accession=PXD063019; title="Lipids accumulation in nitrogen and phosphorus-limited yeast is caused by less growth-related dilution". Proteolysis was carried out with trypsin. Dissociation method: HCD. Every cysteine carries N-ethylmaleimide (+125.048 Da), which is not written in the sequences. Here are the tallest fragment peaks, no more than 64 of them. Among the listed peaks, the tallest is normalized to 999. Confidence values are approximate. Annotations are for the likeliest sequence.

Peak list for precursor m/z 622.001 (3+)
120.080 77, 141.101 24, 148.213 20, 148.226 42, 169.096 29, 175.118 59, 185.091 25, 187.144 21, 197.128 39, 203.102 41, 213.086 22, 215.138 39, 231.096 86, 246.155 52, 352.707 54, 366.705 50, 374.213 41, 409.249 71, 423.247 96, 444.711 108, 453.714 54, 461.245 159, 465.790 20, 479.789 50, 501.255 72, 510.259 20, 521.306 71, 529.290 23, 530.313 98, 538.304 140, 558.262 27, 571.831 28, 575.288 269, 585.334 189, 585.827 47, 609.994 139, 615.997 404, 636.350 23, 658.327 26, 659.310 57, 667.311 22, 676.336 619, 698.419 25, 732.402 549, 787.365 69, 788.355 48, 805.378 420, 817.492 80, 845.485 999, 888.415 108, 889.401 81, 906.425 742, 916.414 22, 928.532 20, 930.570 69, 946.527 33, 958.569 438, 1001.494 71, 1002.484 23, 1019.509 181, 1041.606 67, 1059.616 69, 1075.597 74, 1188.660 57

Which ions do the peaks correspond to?
y1 at 175.118, y2 at 246.155, y3 at 374.213, y4 at 461.245, y5 at 575.288, y6 at 676.336, y7 at 805.378, y8 at 906.425, y8(2+) at 453.714, y9 at 1019.509, y9(2+) at 510.259, b5 at 585.334, b6 at 732.402, b6(2+) at 366.705, b7 at 845.485, b7(2+) at 423.247, b8 at 958.569, b8(2+) at 479.789, b9 at 1059.616, b9(2+) at 530.313, b10 at 1188.660, y5-NH3 at 558.262, y6-H2O at 658.327, y6-NH3 at 659.310, y7-H2O at 787.365, y7-NH3 at 788.355, y8-H2O at 888.415, y8-NH3 at 889.401, y8-H2O(2+) at 444.711, y9-H2O at 1001.494, y9-NH3 at 1002.484, y9-H2O(2+) at 501.255, b9-H2O at 1041.606, b9-H2O(2+) at 521.306, b10-H2O(2+) at 585.827, b11-H2O(2+) at 636.350, a7 at 817.492, a8 at 930.570, precursor-H2O(3+) at 615.997, internal LT-CO at 187.144, internal LT-H2O at 197.128, internal TE-CO at 203.102, internal TE-H2O at 213.086, internal LT at 215.138, internal TE at 231.096, imm(F) at 120.080

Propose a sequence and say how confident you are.
#1 SRLLDFLLTETNSQAR (confidence 0.99)

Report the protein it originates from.
RHTO0S04e09758g1_1 (RHTO0S_04e09758g, A0A061AQ89, Rhodotorula toruloides), residues 91 to 106 (other genes whose proteins hold it: 2).